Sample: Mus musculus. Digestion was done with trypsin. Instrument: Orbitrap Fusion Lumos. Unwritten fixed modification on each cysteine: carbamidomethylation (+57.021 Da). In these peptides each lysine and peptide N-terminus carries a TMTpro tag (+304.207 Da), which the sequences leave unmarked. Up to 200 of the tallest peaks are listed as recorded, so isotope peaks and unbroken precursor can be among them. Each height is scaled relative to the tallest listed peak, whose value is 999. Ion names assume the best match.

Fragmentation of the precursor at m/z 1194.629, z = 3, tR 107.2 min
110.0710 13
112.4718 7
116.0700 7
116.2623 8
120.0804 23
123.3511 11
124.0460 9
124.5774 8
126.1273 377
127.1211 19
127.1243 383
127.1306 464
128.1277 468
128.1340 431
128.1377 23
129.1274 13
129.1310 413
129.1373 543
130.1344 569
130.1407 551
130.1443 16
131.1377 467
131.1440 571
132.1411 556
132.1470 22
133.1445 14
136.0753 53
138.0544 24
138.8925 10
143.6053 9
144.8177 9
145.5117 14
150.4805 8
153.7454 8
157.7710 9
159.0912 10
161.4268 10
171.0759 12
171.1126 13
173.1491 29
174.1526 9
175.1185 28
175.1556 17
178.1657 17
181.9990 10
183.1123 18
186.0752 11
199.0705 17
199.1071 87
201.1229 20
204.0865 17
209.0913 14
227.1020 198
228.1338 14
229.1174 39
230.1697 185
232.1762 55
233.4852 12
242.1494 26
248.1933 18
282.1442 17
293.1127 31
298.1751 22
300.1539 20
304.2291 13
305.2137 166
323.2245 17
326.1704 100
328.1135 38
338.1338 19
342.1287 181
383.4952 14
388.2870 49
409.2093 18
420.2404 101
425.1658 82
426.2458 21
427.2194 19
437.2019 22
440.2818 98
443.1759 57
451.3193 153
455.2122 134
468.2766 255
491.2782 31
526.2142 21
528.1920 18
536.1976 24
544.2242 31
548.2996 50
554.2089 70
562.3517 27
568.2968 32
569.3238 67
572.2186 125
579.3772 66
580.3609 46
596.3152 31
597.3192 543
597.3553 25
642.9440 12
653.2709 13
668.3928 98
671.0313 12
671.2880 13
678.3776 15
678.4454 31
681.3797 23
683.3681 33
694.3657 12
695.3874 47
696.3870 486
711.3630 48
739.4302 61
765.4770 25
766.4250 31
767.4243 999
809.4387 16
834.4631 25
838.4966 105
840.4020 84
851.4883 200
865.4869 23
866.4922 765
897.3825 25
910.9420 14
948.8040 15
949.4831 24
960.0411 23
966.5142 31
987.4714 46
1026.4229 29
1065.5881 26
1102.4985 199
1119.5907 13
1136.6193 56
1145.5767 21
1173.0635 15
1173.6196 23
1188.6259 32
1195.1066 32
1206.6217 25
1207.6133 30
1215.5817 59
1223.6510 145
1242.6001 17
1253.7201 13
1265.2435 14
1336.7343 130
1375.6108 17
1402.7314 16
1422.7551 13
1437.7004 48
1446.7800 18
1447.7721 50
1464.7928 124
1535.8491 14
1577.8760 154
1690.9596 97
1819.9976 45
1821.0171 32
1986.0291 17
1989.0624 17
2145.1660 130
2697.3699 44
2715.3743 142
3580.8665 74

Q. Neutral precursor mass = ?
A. A neutral mass of 3580.865 Da follows from (m/z − 1.00728) × 3.

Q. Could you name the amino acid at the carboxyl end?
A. Residue: lysine (K).

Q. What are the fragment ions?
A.
451.3193 y1 +K
580.3609 y2 +E
695.3874 y3 +D
851.4883 y4 +R
426.2458 y4 2+
966.5142 y5 +D
1065.5881 y6 +V
1136.6193 y7 +A
1223.6510 y8 +S
1336.7343 y9 +I
1464.7928 y10 +Q
1577.8760 y11 +L
1690.9596 y12 +I
1819.9976 y13 +E
960.0411 y14 2+ +V
2145.1660 y16 +PE
468.2766 b1 +Y
597.3192 b2 +E
696.3870 b3 +V
767.4243 b4 +A
866.4922 b5 +V
1207.6133 b8 +PED
1437.7004 b10 +TE
562.3517 y2-H2O
834.4631 y4-NH3
949.4831 y5-NH3
1119.5907 y7-NH3
1206.6217 y8-NH3
1446.7800 y10-H2O
1447.7721 y10-NH3
678.3776 b3-H2O
440.2818 a1
569.3238 a2
668.3928 a3
739.4302 a4
838.4966 a5
1188.6259 prec-H2O 3+
171.1126 internal VA
183.1123 internal IS-H2O
199.1071 internal PE-CO
201.1229 internal IS
209.0913 internal PE-H2O
227.1020 internal PE
229.1174 internal EV
242.1494 internal LQ
282.1442 internal EVA-H2O
300.1539 internal EVA
326.1704 internal VPE
342.1287 internal PED
443.1759 internal PEDT
455.2122 internal EPEV
568.2968 internal PEVEI
572.2186 internal PEDTE
681.3797 internal PEVEIL
136.0753 imm Y
305.2137 whole tag
126.1273 tag reporter
127.1211 tag reporter
127.1243 tag reporter
127.1306 tag reporter
128.1277 tag reporter
128.1340 tag reporter
128.1377 tag reporter
129.1274 tag reporter
129.1310 tag reporter
129.1373 tag reporter
130.1344 tag reporter
130.1407 tag reporter
130.1443 tag reporter
131.1377 tag reporter
131.1440 tag reporter
132.1411 tag reporter
132.1470 tag reporter
133.1445 tag reporter

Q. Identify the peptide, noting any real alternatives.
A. YEVAVPEDTEPEVEILQISAVDRDEK 0.99

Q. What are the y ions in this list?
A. y1, y2, y3, y4, y5, y6, y7, y8, y9, y10, y11, y12, y13, y14 and y16.